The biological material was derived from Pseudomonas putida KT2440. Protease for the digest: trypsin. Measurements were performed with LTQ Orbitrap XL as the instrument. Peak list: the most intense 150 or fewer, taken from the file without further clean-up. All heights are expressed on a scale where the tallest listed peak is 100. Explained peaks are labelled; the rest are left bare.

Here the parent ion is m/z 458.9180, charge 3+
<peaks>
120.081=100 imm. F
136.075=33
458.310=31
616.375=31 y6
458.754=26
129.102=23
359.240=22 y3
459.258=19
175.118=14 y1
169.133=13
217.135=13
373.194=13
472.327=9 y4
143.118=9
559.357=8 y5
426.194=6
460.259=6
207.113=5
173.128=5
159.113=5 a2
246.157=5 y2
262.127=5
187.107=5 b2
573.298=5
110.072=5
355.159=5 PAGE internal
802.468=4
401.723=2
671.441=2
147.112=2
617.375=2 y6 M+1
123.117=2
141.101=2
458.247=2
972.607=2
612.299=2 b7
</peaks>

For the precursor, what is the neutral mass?
Mass (neutral) 1373.732 Da, computed as (m/z − 1.00728) × 3.

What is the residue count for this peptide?
A total of 14 residues.

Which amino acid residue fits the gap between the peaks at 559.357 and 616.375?
gap=57.018; residue=glycine (G); residue mass=57.021

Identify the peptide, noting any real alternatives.
VSPAGEAFGSLIAR, almost certain, 99%

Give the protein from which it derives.
Methyltransferase domain-containing protein (PP_3777, Q88GE7), residues 38 to 51.